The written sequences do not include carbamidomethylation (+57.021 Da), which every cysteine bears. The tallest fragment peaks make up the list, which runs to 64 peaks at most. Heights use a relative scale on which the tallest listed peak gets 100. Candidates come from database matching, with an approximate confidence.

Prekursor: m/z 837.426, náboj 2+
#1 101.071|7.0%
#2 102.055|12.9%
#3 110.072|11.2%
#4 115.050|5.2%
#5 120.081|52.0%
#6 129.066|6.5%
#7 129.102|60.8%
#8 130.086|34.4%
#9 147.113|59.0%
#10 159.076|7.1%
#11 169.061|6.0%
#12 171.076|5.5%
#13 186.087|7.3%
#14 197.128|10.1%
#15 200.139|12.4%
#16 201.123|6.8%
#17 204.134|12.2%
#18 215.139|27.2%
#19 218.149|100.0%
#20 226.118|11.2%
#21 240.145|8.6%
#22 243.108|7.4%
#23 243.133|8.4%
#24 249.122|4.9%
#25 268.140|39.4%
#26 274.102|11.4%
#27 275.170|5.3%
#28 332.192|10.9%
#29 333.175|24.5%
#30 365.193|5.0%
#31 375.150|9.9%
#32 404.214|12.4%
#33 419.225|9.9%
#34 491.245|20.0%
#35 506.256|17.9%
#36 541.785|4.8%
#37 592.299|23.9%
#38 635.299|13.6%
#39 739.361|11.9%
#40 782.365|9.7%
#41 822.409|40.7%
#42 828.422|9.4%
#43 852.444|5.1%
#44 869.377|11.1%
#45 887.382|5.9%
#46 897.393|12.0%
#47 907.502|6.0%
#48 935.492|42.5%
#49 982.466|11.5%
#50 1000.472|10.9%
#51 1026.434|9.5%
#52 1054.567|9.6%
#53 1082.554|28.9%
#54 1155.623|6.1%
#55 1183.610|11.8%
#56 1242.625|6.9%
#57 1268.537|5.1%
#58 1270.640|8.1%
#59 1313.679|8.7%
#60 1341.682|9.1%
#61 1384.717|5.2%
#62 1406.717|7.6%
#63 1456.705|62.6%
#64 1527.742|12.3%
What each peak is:
Imm-Q 101.071
Imm-E 102.055
Imm-F 120.081
y1-H2O 129.102
y1-NH3 130.086
y1 147.113
int(SA) 159.076
y2-H2O 200.139
y2-NH3 201.123
y2 218.149
int(PQ) 226.118
a2 240.145
int(FT) 249.122
b2 268.140
int(SAD) 274.102
y3 333.175
b3 365.193
int(TSAD) 375.150
y4 404.214
y5 491.245
b9++ 541.785
y7 739.361
b7 822.409
precursor-H2O++ 828.422
y8 852.444
a8 907.502
b8 935.492
a9 1054.567
b9 1082.554
b10 1183.610
b11 1270.640
a12 1313.679
b12 1341.682
y13 1406.717
b13 1456.705
b14 1527.742
Interpretation: [Gln->pyro-Glu]-QRPQVTEIFTSADAK
Match confidence: 99%
Mods: cyclisation to pyroglutamate on the N-terminus
Bonds covered: 10 of 14
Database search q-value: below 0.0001
Protein's organism: Bordetella bronchiseptica
Further peaks fit a co-eluting peptide: EIETYHNLLEGGQEDFESSGAGK (3+), giving y2 204.134, b2 243.133, y3 275.170, y4 332.192, y5 419.225, y6 506.256, y7 635.299, y8 782.365, b7 887.382, y9 897.393, b8 1000.472, y10 1026.434, y13 1268.537

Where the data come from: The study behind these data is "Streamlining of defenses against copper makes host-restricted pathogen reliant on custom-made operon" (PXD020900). Biological source: Bordetella bronchiseptica. French press lysis; ultracentrifugation into soluble and insoluble fractions; short SDS-PAGE stacking, one gel slice per sample, in-gel trypsin digestion; nanoLC C18 500 mm, 170 min gradient; Q Exactive HCD top-15 DDA. Digestion of the proteins employed trypsin. Instrument of acquisition: Q Exactive.